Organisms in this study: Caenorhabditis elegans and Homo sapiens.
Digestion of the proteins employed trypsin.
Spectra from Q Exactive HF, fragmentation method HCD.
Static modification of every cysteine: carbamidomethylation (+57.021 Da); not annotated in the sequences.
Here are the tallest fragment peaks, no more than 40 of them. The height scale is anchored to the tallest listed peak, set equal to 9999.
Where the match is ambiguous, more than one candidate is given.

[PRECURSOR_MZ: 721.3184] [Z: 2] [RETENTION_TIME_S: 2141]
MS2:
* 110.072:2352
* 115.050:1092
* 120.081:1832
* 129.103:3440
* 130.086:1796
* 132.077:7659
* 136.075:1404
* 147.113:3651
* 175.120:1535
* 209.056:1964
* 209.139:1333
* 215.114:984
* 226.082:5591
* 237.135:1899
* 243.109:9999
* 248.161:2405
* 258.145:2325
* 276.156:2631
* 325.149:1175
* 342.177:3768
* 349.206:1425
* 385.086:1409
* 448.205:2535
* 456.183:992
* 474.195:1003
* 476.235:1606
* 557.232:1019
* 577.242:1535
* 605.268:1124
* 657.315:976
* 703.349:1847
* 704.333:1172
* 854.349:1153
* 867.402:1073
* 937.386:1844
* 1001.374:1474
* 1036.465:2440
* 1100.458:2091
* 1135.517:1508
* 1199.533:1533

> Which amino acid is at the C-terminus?
Lysine, K.

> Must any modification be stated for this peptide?
Yes, the following: oxidation on M5.

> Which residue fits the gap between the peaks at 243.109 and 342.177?
The two peaks differ by 99.068; this matches valine (V), residue mass 99.068.

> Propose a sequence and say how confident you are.
#1 NQVVM[+15.9949]NYEGDEK (99%)

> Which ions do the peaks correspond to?
147.11 = y1, 276.16 = y2, 448.21 = y4, 577.24 = y5, 854.35 = y7, 1100.46 = y9, 1199.53 = y10, 243.11 = b2, 342.18 = b3, 129.10 = y1-H2O, 130.09 = y1-NH3, 258.15 = y2-H2O, 937.39 = y8-CH4SO, 1036.47 = y9-CH4SO, 226.08 = b2-NH3, 325.15 = b3-NH3, 215.11 = a2, 136.08 = imm. Y

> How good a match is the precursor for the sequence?
The m/z calculates to 721.3168, so the error is +2.2 ppm.